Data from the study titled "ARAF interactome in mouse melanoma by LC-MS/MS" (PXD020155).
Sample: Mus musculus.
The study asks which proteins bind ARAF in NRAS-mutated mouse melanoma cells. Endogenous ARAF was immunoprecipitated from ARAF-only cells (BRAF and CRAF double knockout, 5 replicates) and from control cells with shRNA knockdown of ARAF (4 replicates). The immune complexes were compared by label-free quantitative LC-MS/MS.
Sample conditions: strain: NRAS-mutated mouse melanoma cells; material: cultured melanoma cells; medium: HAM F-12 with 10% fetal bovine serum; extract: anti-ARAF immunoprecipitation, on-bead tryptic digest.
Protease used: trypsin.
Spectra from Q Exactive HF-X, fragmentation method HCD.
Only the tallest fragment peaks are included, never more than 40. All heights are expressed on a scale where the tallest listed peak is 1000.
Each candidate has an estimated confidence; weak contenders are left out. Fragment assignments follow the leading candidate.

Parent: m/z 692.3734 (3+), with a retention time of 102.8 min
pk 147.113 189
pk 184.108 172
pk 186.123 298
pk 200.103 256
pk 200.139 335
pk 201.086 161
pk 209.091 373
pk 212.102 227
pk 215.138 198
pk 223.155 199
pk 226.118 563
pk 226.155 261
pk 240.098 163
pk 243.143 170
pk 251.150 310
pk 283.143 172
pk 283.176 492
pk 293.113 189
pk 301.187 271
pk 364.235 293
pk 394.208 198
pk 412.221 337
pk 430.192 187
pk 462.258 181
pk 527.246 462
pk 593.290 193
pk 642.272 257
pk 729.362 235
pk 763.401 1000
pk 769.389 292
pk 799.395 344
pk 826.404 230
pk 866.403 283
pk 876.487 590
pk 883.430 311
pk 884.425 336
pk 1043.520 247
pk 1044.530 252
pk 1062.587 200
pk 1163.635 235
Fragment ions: 147.113 [y1 +K] | 462.258 [y4 +ESV] | 763.401 [y7 +GLM] | 876.487 [y8 +L] | 1062.587 [y10 +SV] | 1163.635 [y11 +T] | 200.103 [b2 +AQ] | 430.192 [b4 +ET] | 799.395 [b7 +LQQ]
Peptide: AQETLQQLTSVLGLMESVK
How sure: almost certain, 99%
Molecular formula: C89H155N23O31S
Calculated mass: 2074.0980 Da
Intensity explained: 27%
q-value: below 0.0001
Protein match: Perilipin-3 (Plin3, Q9DBG5)
Location: 269-287
Species: Mus musculus
Neutral mass: 2074.098 Da